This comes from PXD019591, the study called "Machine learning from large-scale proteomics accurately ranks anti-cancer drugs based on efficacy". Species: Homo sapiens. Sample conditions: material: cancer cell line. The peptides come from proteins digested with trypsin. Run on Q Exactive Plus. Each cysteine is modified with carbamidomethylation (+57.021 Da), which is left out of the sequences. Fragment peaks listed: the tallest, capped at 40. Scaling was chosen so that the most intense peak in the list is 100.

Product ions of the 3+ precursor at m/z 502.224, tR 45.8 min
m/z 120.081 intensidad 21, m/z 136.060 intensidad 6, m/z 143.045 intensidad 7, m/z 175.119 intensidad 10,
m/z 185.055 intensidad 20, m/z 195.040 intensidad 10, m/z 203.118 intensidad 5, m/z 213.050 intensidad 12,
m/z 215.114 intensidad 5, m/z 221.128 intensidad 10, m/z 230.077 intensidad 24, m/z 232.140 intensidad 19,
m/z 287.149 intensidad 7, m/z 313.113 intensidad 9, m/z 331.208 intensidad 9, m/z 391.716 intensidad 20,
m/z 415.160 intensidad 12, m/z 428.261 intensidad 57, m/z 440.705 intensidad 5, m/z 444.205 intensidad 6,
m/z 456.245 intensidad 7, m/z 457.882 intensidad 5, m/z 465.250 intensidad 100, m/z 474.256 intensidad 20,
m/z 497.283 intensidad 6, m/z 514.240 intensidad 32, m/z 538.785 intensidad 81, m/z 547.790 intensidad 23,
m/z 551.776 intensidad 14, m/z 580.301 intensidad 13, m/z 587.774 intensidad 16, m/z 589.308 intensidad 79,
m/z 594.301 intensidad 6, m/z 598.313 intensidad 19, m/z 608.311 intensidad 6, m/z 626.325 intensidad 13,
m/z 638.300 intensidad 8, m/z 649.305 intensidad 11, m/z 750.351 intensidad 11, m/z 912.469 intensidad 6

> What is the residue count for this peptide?
It contains 12 residues.

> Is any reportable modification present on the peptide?
The answer is yes: phosphorylation on S8.

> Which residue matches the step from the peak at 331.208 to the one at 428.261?
That is a gap of 97.053, so it matches proline (P) (residue mass 97.053).

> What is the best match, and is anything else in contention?
DNTFFRES[+79.9663]PVGR, very strong, 99%

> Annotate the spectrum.
120.081 [imm F], 175.119 [y1], 213.050 [b2-NH3], 215.114 [y2-NH3], 230.077 [b2], 232.140 [y2], 313.113 [b3-H2O], 331.208 [y3], 391.716 [y7-H3PO4^2], 428.261 [y4], 440.705 [y7^2], 465.250 [y8-H3PO4^2], 497.283 [y5-H3PO4], 514.240 [y8^2], 538.785 [y9-H3PO4^2], 587.774 [y9^2], 589.308 [y10-H3PO4^2], 626.325 [y6-H3PO4], 638.300 [y10^2]